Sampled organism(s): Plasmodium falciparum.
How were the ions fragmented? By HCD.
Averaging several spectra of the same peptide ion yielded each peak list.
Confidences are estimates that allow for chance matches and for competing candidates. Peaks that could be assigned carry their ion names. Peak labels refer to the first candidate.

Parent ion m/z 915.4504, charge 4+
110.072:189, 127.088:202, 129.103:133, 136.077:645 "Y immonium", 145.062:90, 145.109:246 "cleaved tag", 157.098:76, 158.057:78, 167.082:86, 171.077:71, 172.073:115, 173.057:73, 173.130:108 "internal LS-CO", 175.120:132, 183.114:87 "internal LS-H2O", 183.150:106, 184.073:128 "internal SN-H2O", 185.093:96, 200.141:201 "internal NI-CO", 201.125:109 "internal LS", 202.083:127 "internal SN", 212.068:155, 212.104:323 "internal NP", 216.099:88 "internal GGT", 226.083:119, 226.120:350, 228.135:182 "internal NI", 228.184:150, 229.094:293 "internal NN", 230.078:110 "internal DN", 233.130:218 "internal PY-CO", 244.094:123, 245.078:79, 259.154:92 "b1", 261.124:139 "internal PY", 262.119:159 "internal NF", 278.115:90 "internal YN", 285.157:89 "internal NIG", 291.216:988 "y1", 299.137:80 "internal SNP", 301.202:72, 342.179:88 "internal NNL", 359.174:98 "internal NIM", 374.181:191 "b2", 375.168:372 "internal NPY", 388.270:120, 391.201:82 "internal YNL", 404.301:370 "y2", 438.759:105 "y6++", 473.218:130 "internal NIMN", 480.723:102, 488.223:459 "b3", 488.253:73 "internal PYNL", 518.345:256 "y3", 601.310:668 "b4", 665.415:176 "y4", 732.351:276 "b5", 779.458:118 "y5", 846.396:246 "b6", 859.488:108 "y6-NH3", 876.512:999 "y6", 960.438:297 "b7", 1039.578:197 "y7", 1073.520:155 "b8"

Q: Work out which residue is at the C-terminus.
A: Lysine (K)

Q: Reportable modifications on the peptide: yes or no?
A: Yes. Modification list: an iTRAQ 4-plex tag on the N-terminus and an iTRAQ 4-plex tag on K30.

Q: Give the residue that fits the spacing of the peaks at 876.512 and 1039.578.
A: Subtraction gives 163.066, which matches the residue mass of tyrosine (Y) (163.063).

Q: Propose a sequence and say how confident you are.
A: (+144.10)-NDNIMNNLSNNNIGGTTSNPYNLYPNFNLK(+144.10) [very high]

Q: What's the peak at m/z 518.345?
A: The ion observed at m/z 518.345 is y3. It represents the last 3 residues (NLK), charge 1+.

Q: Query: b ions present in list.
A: b1, b2, b3, b4, b5, b6, b7 and b8.

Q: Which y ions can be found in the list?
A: y1, y2, y3, y4, y5, y6 and y7.